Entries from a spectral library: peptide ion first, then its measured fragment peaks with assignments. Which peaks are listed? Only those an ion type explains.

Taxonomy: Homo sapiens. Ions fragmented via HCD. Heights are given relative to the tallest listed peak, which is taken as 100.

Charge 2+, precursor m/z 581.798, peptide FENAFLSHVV
102.055: I = 6 immonium E
110.072: I = 19 immonium H
120.081: I = 100 immonium F
197.103: I = 3 SH-28 internal
201.123: I = 3 LS internal
209.140: I = 3 HV-28 internal
217.155: I = 2 y(2)
225.098: I = 11 SH internal
226.082: I = 2 EN-18 internal
237.135: I = 8 HV internal
244.093: I = 3 EN internal
249.123: I = 42 a(2)
277.118: I = 22 b(2)
297.120: I = 2 ENA-18 internal
315.132: I = 2 ENA internal
320.172: I = 2 LSH-18 internal
324.167: I = 9 SHV internal
333.155: I = 5 NAF internal
338.181: I = 7 LSH internal
354.214: I = 12 y(3)
391.161: I = 8 b(3)
437.251: I = 5 LSHV internal
441.245: I = 9 y(4)
462.200: I = 2 b(4)
485.251: I = 3 FLSH internal
554.332: I = 5 y(5)
701.398: I = 6 y(6)
772.443: I = 3 y(7)
886.480: I = 5 y(8)
Chance of being right: 99%

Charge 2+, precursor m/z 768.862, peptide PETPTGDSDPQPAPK
129.102: I = 9 y(1)-18
147.113: I = 6 y(1)
199.107: I = 36 a(2)
213.086: I = 5 DP internal
226.119: I = 9 PQ internal
226.154: I = 7 y(2)-18
227.102: I = 87 b(2)
231.097: I = 4 ET internal
244.165: I = 53 y(2)
256.128: I = 3 PTG internal
300.155: I = 3 a(3)
310.139: I = 7 b(3)-18
315.201: I = 3 y(3)
328.149: I = 61 b(3)
371.154: I = 7 PTGD internal
394.207: I = 13 PQPA internal
412.255: I = 43 y(4)
573.213: I = 18 PTGDSD internal
605.290: I = 25 y(12)^2+
637.365: I = 100 y(6)
646.804: I = 11 y(13)-18^2+
655.813: I = 18 y(13)^2+
752.391: I = 3 y(7)
759.862: I = 7 p-18^2+
839.425: I = 11 y(8)
882.344: I = 9 b(9)-18
900.356: I = 18 b(9)
954.454: I = 5 y(9)
1011.473: I = 18 y(10)
1107.450: I = 3 b(11)-18
1112.521: I = 14 y(11)
1125.469: I = 6 b(11)
1191.552: I = 3 y(12)-18
1209.573: I = 61 y(12)
1293.553: I = 4 b(13)
1310.621: I = 12 y(13)
Chance of being right: 99%

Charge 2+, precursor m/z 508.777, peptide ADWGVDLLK
129.103: I = 24 y(1)-18
130.087: I = 22 y(1)-17
147.114: I = 29 y(1)
159.077: I = 16 a(2)
159.092: I = 100 immonium W
187.072: I = 14 b(2)
201.125: I = 4 DL-28 internal
229.118: I = 5 DL internal
244.110: I = 4 WG internal
260.197: I = 17 y(2)
272.124: I = 13 GVD internal
274.120: I = 12 DW-28 internal
302.115: I = 3 DW internal
373.283: I = 15 y(3)
385.212: I = 13 GVDL internal
407.232: I = 31 y(7)-17^2+
470.299: I = 9 y(4)-18
488.309: I = 18 y(4)
587.380: I = 11 y(5)
644.401: I = 82 y(6)
830.482: I = 12 y(7)
Chance of being right: 99%

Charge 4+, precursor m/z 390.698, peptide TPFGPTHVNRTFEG
110.072: I = 32 immonium H
120.081: I = 100 immonium F
171.113: I = 37 a(2)
199.108: I = 16 b(2)
320.498: I = 29 y(8)^3+
362.180: I = 19 y(6)^2+
365.436: I = 24 y(13)^4+
365.687: I = 27 y(13)^4+ isotope
386.532: I = 41 y(10)^3+
405.539: I = 42 y(11)^3+
411.714: I = 63 y(7)^2+
454.561: I = 10 y(12)^3+
454.896: I = 10 y(12)^3+ isotope
471.731: I = 10 y(8)-17^2+
480.244: I = 53 y(8)^2+
530.767: I = 50 y(9)^2+
570.287: I = 9 y(10)-18^2+
579.293: I = 38 y(10)^2+
598.799: I = 11 y(11)-18^2+
599.300: I = 16 y(11)-17^2+
607.804: I = 85 y(11)^2+
681.339: I = 20 y(12)^2+
681.839: I = 21 y(12)^2+ isotope
706.327: I = 13 y(6)-17
723.356: I = 8 y(6)
Chance of being right: 90%

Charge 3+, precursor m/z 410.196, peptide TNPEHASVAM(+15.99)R
110.071: I = 42 immonium H
175.118: I = 13 y(1)
188.102: I = 22 a(2)
197.097: I = 5 y(3)^2+
198.086: I = 9 b(2)-18
199.070: I = 20 b(2)-17
199.107: I = 14 PE-28 internal
209.102: I = 10 HA internal
216.097: I = 53 b(2)
227.102: I = 12 PE internal
249.097: I = 8 EH-18 internal
267.108: I = 11 EH internal
322.151: I = 6 y(2)
329.193: I = 19 y(3)-64
338.498: I = 10 y(9)^3+
362.197: I = 45 y(7)-64^2+
364.160: I = 27 PEH internal
393.191: I = 35 y(3)
394.196: I = 95 y(7)^2+
426.720: I = 9 y(8)-64^2+
428.259: I = 10 y(4)-64
435.198: I = 8 PEHA internal
449.713: I = 11 y(8)-18^2+
458.717: I = 23 y(8)^2+
475.245: I = 56 y(9)-64^2+
492.257: I = 15 y(4)
498.238: I = 7 y(9)-18^2+
498.730: I = 6 y(9)-17^2+
507.243: I = 100 y(9)^2+
515.291: I = 30 y(5)-64
522.230: I = 6 PEHAS internal
532.262: I = 6 y(10)-64^2+
555.755: I = 5 y(10)-17^2+
564.267: I = 8 y(10)^2+
579.289: I = 39 y(5)
586.329: I = 37 y(6)-64
650.327: I = 55 y(6)
723.386: I = 25 y(7)-64
787.387: I = 24 y(7)
916.419: I = 11 y(8)
Chance of being right: 99%